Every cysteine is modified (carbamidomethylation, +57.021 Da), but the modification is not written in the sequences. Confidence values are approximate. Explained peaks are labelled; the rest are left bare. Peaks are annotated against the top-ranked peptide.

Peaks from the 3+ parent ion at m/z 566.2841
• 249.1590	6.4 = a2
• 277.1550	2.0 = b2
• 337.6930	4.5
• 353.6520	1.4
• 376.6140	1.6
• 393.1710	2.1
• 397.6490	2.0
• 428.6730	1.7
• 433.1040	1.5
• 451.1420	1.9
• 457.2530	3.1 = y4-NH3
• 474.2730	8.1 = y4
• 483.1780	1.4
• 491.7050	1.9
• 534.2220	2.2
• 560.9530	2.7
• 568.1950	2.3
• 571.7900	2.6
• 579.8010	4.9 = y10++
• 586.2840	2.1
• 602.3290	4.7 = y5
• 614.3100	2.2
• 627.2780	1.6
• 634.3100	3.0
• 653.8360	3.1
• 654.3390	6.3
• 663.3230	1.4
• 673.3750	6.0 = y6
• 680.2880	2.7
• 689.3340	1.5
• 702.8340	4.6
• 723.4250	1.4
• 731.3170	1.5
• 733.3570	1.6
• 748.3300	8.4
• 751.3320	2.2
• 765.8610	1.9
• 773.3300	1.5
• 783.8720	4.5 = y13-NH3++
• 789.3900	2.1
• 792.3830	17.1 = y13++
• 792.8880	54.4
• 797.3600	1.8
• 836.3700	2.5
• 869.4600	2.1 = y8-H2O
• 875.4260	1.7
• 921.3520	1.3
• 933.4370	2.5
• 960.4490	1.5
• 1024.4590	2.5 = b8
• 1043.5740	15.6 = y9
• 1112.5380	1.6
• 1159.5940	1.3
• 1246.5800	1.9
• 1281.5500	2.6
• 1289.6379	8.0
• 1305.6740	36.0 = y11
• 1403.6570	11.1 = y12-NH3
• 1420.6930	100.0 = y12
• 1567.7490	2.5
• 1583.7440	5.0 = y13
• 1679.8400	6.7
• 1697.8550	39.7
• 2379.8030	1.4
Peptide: LYDFDRVDAQGNKR (high, 99%)
Molecular formula: C73H113N23O24 | Precursor error: -1.4 ppm | Matched intensity: 52% | Cleavages seen: 8 of 13 | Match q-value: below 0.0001 | Neutral mass: 1695.830 Da

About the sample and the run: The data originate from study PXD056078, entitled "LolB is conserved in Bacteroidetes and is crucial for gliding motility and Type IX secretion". The sample derives from Flavobacterium johnsoniae. enzyme=trypsin. The spectra were recorded on timsTOF Pro.